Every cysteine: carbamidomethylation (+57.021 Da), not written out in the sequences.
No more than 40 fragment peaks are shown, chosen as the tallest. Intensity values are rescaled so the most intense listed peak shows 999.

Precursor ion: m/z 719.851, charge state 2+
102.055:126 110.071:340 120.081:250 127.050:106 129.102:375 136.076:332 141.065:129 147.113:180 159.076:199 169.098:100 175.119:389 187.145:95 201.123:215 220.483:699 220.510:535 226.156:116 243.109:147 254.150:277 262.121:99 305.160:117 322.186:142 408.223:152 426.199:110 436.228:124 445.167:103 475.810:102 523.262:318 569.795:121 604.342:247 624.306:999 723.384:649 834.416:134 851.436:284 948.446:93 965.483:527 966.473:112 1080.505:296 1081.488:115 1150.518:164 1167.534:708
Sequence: GTISDNQVTSNFR
Chance of being right: 0.99
Elemental formula: C59H95N19O23; Bonds covered: 11 of 12; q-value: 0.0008; Source protein: Exported protein 3 (PF3D7_1024800, Q8IJF6); Precursor neutral mass: 1437.687 Da
Annotation: {"y1": 175.119, "y2": 322.186, "y3": 436.228, "y4": 523.262, "y5": 624.306, "y6": 723.384, "y7": 851.436, "y8": 965.483, "y9": 1080.505, "y10": 1167.534, "b2": 159.076, "y2-17": 305.160, "y7-17": 834.416, "y8-17": 948.446, "y10-17": 1150.518, "b2-18": 141.065, "b3-18": 254.150, "internal-IS": 201.123, "internal-NQ": 243.109, "internal-SDNQ": 445.167, "imm. F": 120.081}

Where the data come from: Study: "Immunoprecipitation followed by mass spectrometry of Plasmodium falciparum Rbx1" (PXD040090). Sample source (organism): Plasmodium falciparum 3D7. Experimental condition: treatment: Myc-Trap immunoprecipitation; extract: anti-Myc immunoprecipitate eluate. The digestion used trypsin. The mass spectrometer used was Q Exactive HF, with HCD as the fragmentation method.